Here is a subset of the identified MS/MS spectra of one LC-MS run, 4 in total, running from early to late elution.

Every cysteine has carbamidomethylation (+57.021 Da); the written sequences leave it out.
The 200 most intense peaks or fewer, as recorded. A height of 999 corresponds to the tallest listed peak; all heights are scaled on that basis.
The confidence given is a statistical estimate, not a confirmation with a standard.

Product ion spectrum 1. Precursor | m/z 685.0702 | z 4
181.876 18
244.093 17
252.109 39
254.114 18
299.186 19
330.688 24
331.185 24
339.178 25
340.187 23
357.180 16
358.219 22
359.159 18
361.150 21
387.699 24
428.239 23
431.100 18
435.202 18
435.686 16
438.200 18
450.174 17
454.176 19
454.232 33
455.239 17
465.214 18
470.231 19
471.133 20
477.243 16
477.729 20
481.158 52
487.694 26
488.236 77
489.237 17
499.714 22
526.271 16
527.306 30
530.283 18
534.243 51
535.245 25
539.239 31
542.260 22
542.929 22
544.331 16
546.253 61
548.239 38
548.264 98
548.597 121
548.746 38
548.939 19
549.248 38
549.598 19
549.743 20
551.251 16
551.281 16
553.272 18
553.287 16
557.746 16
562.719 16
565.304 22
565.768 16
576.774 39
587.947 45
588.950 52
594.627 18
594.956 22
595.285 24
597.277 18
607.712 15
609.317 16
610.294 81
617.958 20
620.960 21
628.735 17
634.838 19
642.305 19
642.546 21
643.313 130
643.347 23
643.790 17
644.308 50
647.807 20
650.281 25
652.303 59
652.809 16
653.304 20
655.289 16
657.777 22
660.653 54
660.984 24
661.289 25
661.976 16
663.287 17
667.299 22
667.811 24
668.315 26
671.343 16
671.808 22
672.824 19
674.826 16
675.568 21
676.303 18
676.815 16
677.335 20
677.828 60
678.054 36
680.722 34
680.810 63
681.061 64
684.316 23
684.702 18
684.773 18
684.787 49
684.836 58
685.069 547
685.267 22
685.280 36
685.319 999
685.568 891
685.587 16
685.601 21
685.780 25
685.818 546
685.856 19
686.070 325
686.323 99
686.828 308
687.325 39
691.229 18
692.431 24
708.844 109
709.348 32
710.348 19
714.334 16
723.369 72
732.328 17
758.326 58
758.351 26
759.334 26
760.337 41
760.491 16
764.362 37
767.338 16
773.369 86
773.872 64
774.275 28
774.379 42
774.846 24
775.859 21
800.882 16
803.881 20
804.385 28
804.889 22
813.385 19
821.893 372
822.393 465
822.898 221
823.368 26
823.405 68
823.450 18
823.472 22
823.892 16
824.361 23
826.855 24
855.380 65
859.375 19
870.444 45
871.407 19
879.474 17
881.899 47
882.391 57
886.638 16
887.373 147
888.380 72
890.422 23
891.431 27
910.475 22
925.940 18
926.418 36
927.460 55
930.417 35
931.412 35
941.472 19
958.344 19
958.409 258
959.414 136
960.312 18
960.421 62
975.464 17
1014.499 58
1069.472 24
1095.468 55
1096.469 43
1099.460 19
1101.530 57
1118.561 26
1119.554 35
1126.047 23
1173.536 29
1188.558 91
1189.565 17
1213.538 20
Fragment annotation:
  685.319 parent^4 iso1
  685.568 parent^4 iso2
  685.069 parent^4
  822.393 y14^2 iso1
  821.893 y14^2
  958.409 b8
  822.898 y14^2 iso2
  887.373 b7
  959.414 b8 iso1
  643.313 b5
  548.597 y14^3 iso1
  708.844 y12^2
  548.264 y14^3
  773.369 y13^2
  488.236 y8^2
  888.380 b7 iso1
  823.405 y14^2 iso3
  681.061 parent-NH3^4 iso1
  773.872 y13^2 iso1
  680.810 parent-NH3^4
  960.421 b8 iso2
  652.303 y11^2
  758.326 b6
  1095.468 b9
  660.653 y17^3
  881.899 b15^2
  1096.469 b9 iso1
  774.379 y13^2 iso2
  548.239 b9^2
  764.362 y13-H2O^2
  930.417 a8
  454.232 internal-PELN
  709.348 y12^2 iso1
  539.239 b9-H2O^2
  527.306 y4-NH3
  759.334 b6 iso1
  823.368 y21^3
  661.289 b11^2
  660.984 y17^3 iso1
  387.699 y6^2
  774.846 b13^2
  428.239 y3-NH3
  340.187 internal-PEL
  890.422 y15^2
  871.407 y7-NH3
  859.375 a7
  813.385 y14-NH3^2
  435.202 y11^3
  925.940 y16^2
  643.790 y11-NH3^2
  455.239 internal-PELN iso1
  975.464 y8
  477.243 internal-HPEL
  652.809 y11^2 iso1
  655.289 b17^3
  544.331 y4
Leading candidate: LREEDDEAHPELNVDSNDDVNRR 99%
Chemical formula: C109H173N37O46 | Matched intensity: 55%

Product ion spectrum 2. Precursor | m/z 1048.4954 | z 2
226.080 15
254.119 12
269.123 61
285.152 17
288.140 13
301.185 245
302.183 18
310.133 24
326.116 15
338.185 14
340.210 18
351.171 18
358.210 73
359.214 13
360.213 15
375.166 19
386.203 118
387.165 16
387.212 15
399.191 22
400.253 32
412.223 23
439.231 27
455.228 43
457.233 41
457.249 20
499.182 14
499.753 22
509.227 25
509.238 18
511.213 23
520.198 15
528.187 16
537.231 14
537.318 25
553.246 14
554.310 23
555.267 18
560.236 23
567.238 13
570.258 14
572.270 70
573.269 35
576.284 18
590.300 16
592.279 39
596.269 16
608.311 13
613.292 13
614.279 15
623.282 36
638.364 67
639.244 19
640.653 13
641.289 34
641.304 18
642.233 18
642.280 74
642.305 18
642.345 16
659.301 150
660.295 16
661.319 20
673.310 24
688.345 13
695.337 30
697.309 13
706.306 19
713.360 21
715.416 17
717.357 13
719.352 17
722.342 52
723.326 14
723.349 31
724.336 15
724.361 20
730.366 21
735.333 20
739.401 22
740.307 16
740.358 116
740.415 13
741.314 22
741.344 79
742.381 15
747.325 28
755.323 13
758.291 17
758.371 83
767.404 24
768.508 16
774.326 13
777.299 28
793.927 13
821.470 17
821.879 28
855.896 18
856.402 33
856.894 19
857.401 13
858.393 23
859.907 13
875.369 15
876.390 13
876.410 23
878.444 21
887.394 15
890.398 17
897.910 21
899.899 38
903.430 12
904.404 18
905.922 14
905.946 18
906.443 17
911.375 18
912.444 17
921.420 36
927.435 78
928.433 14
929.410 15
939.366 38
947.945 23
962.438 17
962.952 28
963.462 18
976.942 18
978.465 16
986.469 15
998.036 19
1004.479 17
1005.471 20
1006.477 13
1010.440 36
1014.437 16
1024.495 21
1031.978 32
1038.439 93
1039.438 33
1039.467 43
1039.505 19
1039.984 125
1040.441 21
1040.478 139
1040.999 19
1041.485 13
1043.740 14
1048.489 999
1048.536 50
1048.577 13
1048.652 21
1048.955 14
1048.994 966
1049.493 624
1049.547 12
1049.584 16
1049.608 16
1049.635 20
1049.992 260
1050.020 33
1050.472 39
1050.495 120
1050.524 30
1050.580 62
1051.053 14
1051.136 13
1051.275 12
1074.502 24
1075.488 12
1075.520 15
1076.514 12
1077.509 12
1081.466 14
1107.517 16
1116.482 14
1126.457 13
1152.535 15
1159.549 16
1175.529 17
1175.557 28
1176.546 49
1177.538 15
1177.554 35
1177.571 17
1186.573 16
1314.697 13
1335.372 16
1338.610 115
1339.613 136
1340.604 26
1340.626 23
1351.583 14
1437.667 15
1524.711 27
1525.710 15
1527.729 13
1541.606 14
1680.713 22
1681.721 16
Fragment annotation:
  1048.489 parent^2
  301.185 y3
  659.301 b7
  1040.478 parent-NH3^2 iso1
  1339.613 y11 iso1
  1039.984 parent-NH3^2
  386.203 b4
  740.358 b8-H2O
  1338.610 y11
  758.371 b8
  741.344 b8-NH3
  927.435 y8
  642.280 b7-NH3
  358.210 a4
  572.270 b6
  638.364 y6
  269.123 b3-H2O
  1039.467 parent-H2O^2
  457.233 b5
  921.420 b9
  573.269 b6 iso1
  641.289 b7-H2O
  856.402 y15^2 iso1
  400.253 y4
  1175.557 y10
  1524.711 y13
  439.231 b5-H2O
  537.318 y5
  767.404 y7
  1074.502 y9
  1340.626 y11 iso2
  1005.471 b10-NH3
  904.404 b9-NH3
  855.896 y15^2
  1004.479 b10-H2O
  719.352 y12^2
  962.438 y17^2
  528.187 internal-CETH
  1525.710 y13 iso1
  1152.535 b11-NH3
  1437.667 y12
  338.185 internal-THV
  928.433 y8 iso1
  359.214 a4 iso1
  1006.477 b10-NH3 iso1
  903.430 b9-H2O
Leading candidate: ATNVADSVYTFCETHVPGK 99%
Chemical formula: C91H138N24O31S | Matched intensity: 40%

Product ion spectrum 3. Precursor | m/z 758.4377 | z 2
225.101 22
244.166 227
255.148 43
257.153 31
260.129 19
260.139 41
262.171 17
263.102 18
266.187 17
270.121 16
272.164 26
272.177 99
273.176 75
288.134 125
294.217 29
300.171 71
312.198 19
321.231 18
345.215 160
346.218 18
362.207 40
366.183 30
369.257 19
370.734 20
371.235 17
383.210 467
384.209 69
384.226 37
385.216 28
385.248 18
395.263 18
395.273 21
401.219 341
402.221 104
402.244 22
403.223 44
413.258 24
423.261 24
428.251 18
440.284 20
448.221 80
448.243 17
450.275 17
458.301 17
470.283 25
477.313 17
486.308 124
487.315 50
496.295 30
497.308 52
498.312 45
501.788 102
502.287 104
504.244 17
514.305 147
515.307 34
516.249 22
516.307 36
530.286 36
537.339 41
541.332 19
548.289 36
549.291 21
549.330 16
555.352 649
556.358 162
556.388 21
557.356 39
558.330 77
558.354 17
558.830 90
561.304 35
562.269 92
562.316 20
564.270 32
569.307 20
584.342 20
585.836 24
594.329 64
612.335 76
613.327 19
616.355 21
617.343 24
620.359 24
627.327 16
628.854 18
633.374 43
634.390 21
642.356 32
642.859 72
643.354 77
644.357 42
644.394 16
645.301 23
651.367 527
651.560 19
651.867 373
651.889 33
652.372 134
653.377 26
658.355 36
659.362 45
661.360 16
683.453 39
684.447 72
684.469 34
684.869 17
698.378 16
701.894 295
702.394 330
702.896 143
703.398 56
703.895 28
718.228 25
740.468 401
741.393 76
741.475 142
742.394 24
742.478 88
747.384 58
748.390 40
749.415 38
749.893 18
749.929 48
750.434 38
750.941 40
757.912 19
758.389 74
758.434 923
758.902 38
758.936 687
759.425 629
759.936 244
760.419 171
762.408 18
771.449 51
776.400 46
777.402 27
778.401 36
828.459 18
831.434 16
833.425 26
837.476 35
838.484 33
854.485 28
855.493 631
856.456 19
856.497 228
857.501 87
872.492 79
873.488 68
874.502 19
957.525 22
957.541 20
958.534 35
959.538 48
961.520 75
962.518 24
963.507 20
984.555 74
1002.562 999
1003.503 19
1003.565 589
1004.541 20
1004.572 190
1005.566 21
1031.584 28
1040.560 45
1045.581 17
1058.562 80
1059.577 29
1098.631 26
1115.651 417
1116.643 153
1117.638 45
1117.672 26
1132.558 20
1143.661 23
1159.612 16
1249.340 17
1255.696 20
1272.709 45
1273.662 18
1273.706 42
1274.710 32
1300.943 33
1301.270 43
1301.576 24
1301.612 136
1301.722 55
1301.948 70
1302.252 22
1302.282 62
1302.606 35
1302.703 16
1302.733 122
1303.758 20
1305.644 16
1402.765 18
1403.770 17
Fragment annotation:
  1002.562 y9
  758.434 parent^2
  758.936 parent^2 iso1
  555.352 y5
  855.493 y8
  1003.565 y9 iso1
  651.367 y11^2
  383.210 b3-H2O
  1115.651 y10
  740.468 y7
  651.867 y11^2 iso1
  401.219 b3
  702.394 y12^2 iso1
  701.894 y12^2
  856.497 y8 iso1
  244.166 y2
  1004.572 y9 iso2
  556.358 y5 iso1
  345.215 y3
  514.305 b4
  702.896 y12^2 iso2
  741.475 y7 iso1
  652.372 y11^2 iso2
  288.134 internal-TW
  486.308 a4
  402.221 b3 iso1
  502.287 y9^2 iso1
  501.788 y9^2
  272.177 internal-WL-CO
  562.269 internal-WLFD
  558.830 y10^2 iso1
  742.478 y7 iso2
  857.501 y8 iso2
  1058.562 b9
  448.221 internal-FDGK
  643.354 b5-H2O
  558.330 y10^2
  961.520 b8
  984.555 y9-H2O
  642.859 y11-NH3^2
  300.171 internal-WL
  703.398 y12^2 iso3
  1301.722 y11
  487.315 a4 iso1
  749.929 parent-NH3^2
  776.400 b6
  1040.560 b9-H2O
  1272.709 b11
  403.223 b3 iso2
  644.357 b5-H2O iso1
  1273.706 b11 iso1
  260.139 internal-TW-CO
  537.339 y5-H2O
  750.941 parent-NH3^2 iso2
  683.453 y6
  557.356 y5 iso2
  750.434 parent-NH3^2 iso1
  548.289 internal-TWLF
  837.476 y8-H2O
  515.307 b4 iso1
  838.484 y8-H2O iso1
  642.356 y11-H2O^2
  1274.710 b11 iso2
  496.295 b4-H2O
  777.402 b6 iso1
  833.425 b7
  1098.631 y10-NH3
  962.518 b8 iso1
  549.291 internal-TWLF iso1
  440.284 y4-H2O
  370.734 y7^2
  1255.696 b11-NH3
  1402.765 y12
  263.102 internal-FD
  346.218 y3 iso1
  428.251 y8^2
  1403.770 y12 iso1
  458.301 y4
  371.235 y7^2 iso1
  549.330 y10-H2O^2
Leading candidate: ITWLFDGKPITPK 99%
Chemical formula: C74H114N16O18 | Matched intensity: 71%

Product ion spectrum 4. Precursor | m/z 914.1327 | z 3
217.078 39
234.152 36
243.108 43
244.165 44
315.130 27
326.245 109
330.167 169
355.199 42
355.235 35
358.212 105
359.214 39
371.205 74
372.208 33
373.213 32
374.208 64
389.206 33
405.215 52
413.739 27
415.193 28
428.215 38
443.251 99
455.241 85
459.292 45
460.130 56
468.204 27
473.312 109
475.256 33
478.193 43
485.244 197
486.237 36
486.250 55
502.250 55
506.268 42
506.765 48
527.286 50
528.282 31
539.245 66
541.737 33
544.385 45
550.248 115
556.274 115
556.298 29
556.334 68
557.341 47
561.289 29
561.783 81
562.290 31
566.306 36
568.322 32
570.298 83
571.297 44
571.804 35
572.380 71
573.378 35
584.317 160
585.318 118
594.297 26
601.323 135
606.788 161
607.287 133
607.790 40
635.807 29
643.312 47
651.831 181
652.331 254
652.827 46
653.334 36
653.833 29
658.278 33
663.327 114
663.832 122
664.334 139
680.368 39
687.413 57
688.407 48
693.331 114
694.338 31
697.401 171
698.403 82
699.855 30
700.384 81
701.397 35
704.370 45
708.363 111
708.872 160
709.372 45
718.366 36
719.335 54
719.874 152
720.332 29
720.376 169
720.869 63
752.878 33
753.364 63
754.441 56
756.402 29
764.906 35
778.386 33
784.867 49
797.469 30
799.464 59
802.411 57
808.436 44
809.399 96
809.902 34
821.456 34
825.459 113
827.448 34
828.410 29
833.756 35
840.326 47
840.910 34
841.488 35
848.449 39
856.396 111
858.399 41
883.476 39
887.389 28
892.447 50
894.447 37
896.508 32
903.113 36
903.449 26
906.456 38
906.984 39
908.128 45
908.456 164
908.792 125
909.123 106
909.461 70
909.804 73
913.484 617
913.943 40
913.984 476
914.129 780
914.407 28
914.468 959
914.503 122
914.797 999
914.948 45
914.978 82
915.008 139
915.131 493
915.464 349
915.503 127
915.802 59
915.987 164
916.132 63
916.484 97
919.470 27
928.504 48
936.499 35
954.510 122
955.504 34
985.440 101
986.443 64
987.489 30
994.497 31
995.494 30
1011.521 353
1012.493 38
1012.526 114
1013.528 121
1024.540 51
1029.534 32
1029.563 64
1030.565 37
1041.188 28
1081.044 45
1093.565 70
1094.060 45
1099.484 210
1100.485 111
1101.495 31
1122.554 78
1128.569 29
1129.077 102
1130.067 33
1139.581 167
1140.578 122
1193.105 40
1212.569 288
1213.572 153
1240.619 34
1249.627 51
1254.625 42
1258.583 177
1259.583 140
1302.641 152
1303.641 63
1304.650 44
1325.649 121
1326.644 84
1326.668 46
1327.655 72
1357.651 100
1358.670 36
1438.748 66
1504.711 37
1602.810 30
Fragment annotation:
  914.797 parent^3 iso2
  914.468 parent^3 iso1
  914.129 parent^3
  1011.521 y9
  1212.569 b11
  652.331 y11^2 iso1
  1099.484 b10
  485.244 b4
  651.831 y11^2
  697.401 y6
  720.376 b13^2 iso1
  1139.581 y10
  908.456 parent-NH3^3
  606.788 b11^2
  584.317 y5
  1213.572 b11 iso1
  719.874 b13^2
  1302.641 y11
  664.334 b12^2 iso2
  607.287 b11^2 iso1
  908.792 parent-NH3^3 iso1
  954.510 y8
  1140.578 y10 iso1
  663.832 b12^2 iso1
  1013.528 y9 iso2
  1325.649 b12
  585.318 y5 iso1
  550.248 b10^2
  556.274 b5
  663.327 b12^2
  693.331 b6
  1012.526 y9 iso1
  825.459 y7
  856.396 b7
  708.363 y12^2
  1100.485 b10 iso1
  909.123 parent-NH3^3 iso2
  985.440 b8
  1326.644 b12 iso1
  570.298 y10^2
  698.403 y6 iso1
  561.783 y10-NH3^2
  1122.554 y10-NH3
  371.205 y3
  1327.655 b12 iso2
  909.461 parent-NH3^3 iso3
  1438.748 b13
  539.245 b5-NH3
  986.443 b8 iso1
  1303.641 y11 iso1
  486.250 b4 iso1
  405.215 internal-LYQ
  1249.627 y22^2
  1024.540 y18^2
  506.765 y9^2 iso1
  643.312 y11-NH3^2
  908.128 parent-H2O^3
  808.436 y7-NH3
  1304.650 y11 iso2
  243.108 internal-NQ
  478.193 internal-YQGE
  506.268 y9^2
  607.790 b11^2 iso2
  680.368 y6-NH3
  428.215 internal-GEQI
  566.306 y5-H2O
  764.906 y13^2
  936.499 y8-H2O
  821.456 y14^2
  1240.619 y22-H2O^2
  372.208 y3 iso1
  541.737 b10-NH3^2
  1101.495 b10 iso2
  694.338 b6 iso1
  994.497 y9-NH3
  528.282 a5
  995.494 y9-NH3 iso1
  699.855 y12-NH3^2
  1128.569 b20^2
  561.289 y10-H2O^2
  756.402 y13-NH3^2
  468.204 b4-NH3
  315.130 internal-QGE
Leading candidate: [Acetyl]-SINQAHYEGGLLLYQGEQIVNHSK 99%
Chemical formula: C121H186N34O39 | Matched intensity: 55% | Protein: GRAM domain-containing protein (BJG266_LOCUS33984, A0A818NFQ1)

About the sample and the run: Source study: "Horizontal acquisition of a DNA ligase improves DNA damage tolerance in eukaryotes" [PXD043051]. Sample source (organism): Adineta vaga. Sample conditions: material: whole animal soluble protein extract. Enzyme: trypsin. What were the spectra measured on? timsTOF Pro.